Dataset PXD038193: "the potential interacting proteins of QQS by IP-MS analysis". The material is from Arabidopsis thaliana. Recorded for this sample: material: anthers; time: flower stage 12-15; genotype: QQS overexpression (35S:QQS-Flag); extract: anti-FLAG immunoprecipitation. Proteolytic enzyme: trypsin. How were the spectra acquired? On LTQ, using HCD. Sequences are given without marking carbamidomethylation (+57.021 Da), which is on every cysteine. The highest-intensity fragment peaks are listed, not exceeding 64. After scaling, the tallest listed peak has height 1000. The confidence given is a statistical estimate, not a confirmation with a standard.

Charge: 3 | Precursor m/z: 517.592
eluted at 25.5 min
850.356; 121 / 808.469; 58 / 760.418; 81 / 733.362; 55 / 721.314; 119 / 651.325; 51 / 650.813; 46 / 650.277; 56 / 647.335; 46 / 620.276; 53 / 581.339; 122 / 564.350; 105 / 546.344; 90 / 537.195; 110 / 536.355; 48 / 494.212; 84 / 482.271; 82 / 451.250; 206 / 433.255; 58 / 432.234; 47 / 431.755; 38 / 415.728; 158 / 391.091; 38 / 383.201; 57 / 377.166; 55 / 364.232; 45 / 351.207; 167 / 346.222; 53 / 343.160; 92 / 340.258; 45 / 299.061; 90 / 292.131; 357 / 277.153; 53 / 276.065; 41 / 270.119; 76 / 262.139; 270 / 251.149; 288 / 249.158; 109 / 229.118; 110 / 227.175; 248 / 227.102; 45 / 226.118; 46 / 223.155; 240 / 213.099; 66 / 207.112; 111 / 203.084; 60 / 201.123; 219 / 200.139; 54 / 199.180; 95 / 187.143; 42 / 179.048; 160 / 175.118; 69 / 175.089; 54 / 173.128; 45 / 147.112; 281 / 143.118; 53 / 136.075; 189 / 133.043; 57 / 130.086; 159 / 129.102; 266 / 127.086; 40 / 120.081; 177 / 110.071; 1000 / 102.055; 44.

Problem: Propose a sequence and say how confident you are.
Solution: HLLSLHEAICDDK
Confidence: high, 99%

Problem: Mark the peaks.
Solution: 147.112: y(1), 262.139: y(2), 377.166: y(3), 537.195: y(4), 650.277: y(5), 721.314: y(6), 850.356: y(7), 494.212: y(8)(2+), 650.813: y(11)(2+), 251.149: b(2), 364.232: b(3), 564.350: b(5), 351.207: b(6)(2+), 415.728: b(7)(2+), 451.250: b(8)(2+), 129.102: y(1)-H2O, 130.086: y(1)-NH3, 346.222: b(3)-H2O, 433.255: b(4)-H2O, 546.344: b(5)-H2O, 223.155: a(2), 536.355: a(5), 173.128: internal LS-CO, 199.180: internal LL-CO, 201.123: internal LS, 227.175: internal LL, 276.065: internal CD, 391.091: internal CDD, 102.055: imm E, 110.071: imm H, 133.043: imm C(cam)

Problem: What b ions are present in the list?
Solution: b2, b3, b5, b6, b7 and b8.